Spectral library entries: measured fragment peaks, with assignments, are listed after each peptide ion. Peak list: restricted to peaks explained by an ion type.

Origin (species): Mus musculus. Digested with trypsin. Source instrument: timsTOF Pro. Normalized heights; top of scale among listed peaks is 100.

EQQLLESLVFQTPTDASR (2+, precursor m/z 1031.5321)
386.168; 4 b3
499.253; 6 b4
594.324; 4 b5-H2O
612.334; 6 b5
646.314; 24 y6
723.372; 4 b6-H2O
741.379; 7 b6
747.362; 15 y7
810.405; 2 b7-H2O
828.411; 3 b7
875.420; 10 y8
923.480; 8 b8-H2O
941.495; 6 b8
1022.493; 28 y9
1023.019; 10 precursor-NH3++
1040.561; 11 b9
1121.564; 9 y10
1676.892; 4 y15
2062.041; 100 precursor
Confidence: 0.99

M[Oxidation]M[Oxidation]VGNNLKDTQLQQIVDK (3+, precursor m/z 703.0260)
394.147; 1 b3
602.352; 2 y5
679.256; 2 b6
681.691; 2 precursor-CH4SO+++
697.018; 1 precursor-H2O+++
730.409; 5 y6
792.337; 1 b7
843.493; 4 y7
848.951; 1 y15-NH3++
971.546; 2 y8
1072.596; 1 y9
1136.520; 1 b10
1187.627; 2 y10
1264.570; 2 b11
1315.738; 2 y11
1505.705; 1 b13
1542.856; 2 y13
1633.758; 2 b14
1713.912; 18 y15
1812.985; 15 y16
1845.926; 1 b16
1960.015; 3 y17
2107.052; 100 precursor
Confidence: 0.99